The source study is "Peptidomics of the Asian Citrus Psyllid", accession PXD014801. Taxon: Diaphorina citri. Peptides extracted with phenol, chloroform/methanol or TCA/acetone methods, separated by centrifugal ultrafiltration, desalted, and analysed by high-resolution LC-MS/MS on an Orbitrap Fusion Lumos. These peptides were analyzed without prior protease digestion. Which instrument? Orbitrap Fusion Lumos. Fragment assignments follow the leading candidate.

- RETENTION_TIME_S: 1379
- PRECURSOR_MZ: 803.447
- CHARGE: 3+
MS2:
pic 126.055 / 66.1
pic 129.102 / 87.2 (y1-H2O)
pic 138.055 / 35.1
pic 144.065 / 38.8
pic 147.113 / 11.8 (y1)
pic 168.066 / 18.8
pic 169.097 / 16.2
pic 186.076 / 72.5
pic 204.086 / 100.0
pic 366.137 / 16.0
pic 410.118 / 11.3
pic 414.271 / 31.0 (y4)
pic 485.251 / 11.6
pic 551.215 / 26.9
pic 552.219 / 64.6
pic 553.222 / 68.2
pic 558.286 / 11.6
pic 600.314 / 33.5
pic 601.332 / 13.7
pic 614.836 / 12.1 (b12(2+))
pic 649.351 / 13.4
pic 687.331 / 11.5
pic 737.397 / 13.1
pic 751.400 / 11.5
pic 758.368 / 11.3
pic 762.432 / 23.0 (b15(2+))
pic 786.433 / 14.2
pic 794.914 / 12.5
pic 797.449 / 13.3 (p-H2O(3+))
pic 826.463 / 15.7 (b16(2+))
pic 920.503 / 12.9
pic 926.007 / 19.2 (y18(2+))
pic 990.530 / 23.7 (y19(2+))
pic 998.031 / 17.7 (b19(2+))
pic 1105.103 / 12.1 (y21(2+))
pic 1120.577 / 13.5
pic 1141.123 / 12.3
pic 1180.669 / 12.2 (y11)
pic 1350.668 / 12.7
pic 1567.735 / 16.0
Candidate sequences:
1. KATKEGAGERSIPVVQTNQPAVK | 0.90
Modified residues: none | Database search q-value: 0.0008 | Stretches of unproven order: K1-A2, T3-K4, G6-I12, P13-V15, T17-Q19, P20-V22